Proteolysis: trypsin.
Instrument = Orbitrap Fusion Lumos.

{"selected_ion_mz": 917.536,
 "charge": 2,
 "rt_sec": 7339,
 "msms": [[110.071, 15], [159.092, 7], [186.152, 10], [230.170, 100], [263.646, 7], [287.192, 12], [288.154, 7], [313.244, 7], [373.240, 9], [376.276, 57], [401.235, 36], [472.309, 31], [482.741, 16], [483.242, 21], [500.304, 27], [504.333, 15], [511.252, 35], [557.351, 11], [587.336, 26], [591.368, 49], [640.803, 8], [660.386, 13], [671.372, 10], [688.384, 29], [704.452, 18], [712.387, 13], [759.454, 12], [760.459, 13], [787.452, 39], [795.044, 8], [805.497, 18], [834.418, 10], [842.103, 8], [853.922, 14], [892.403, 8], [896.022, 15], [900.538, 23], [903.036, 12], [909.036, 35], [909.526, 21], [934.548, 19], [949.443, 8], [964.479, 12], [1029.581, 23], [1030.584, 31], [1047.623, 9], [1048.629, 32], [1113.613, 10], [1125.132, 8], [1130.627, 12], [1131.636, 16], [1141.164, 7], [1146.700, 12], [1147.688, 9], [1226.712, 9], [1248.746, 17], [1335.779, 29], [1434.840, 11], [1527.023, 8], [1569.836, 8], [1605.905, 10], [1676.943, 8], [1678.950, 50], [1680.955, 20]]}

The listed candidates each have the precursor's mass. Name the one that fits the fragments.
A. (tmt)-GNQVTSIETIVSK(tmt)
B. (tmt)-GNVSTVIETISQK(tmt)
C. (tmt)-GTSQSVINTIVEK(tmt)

Answer: B
How many b and y ions match? 3 for A, 17 for B and 2 for C.

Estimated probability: 0.99
Assigned peaks: y1 (376.28), y2 (504.33), y3 (591.37), y4 (704.45), y5 (805.50), y6 (934.55), y7 (1047.62), y8 (1146.70), b1 (287.19), b2 (401.24), b3 (500.30), b4 (587.34), b5 (688.38), b6 (787.45), b7 (900.54), b8 (1029.58), b9 (1130.63), a2 (373.24), a3 (472.31), a5 (660.39), a6 (759.45), internal-VST (288.15), intact tag (230.17), b9 13C (1131.64)